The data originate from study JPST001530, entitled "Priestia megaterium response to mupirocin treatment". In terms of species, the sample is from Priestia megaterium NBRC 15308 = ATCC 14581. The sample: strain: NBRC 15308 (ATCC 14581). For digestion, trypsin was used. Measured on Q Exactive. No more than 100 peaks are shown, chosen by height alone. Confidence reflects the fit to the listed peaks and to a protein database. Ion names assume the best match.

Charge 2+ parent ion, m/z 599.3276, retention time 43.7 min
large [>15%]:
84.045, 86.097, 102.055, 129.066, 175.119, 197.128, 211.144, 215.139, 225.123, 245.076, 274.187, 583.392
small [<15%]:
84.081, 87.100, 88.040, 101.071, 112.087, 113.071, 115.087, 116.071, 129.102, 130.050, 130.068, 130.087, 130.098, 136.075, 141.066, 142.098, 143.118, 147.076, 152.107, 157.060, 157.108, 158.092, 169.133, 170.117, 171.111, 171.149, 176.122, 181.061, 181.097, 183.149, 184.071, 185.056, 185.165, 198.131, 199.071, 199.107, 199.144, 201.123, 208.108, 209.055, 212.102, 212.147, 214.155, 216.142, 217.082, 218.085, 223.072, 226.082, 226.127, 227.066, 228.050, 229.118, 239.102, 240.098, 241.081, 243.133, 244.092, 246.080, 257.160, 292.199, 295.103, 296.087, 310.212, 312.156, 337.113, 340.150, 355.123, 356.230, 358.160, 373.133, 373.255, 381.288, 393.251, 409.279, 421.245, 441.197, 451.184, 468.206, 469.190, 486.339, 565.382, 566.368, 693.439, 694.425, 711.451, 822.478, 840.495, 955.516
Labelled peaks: 84.045 (immonium E-H2O), 86.097 (immonium L/I), 87.100 (immonium L/I isotope), 88.040 (immonium D), 101.071 (immonium Q), 102.055 (a1), 112.087 (immonium R-NH3), 157.108 (y1-H2O), 158.092 (y1-NH3), 171.149 (internal-VV-CO), 175.119 (y1), 176.122 (y1 isotope), 183.149 (internal-PL-CO), 199.144 (internal-VV), 201.123 (internal-ID-CO), 211.144 (internal-PL), 212.147 (internal-PL isotope), 215.139 (a2), 216.142 (a2 isotope), 217.082 (internal-DE-CO), 218.085 (internal-DE-CO isotope), 225.123 (b2-H2O), 226.127 (b2-H2O isotope), 227.066 (internal-DE-H2O), 229.118 (internal-ID), 243.133 (b2), 245.076 (internal-DE), 246.080 (internal-DE isotope), 257.160 (y2-NH3), 274.187 (y2), 292.199 (y5^2+), 310.212 (internal-PLV), 340.150 (b3-H2O), 355.123 (internal-DEQ-H2O), 356.230 (y6^2+), 358.160 (b3), 373.133 (internal-DEQ), 373.255 (y3), 409.279 (internal-PLVV), 469.190 (b4-H2O), 486.339 (y4), 566.368 (y5-NH3), 583.392 (y5), 694.425 (y6-NH3), 711.451 (y6), 822.478 (y7-H2O), 840.495 (y7), 955.516 (y8)
Putative peptide: EIDEQPLVVR
Posterior probability: 99%
Modified residues: none
Formula: C52H88N14O18
Calculated mass: 1196.6401 Da
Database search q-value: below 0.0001
Taxon: Priestia megaterium
Order taken from the database: E1-I2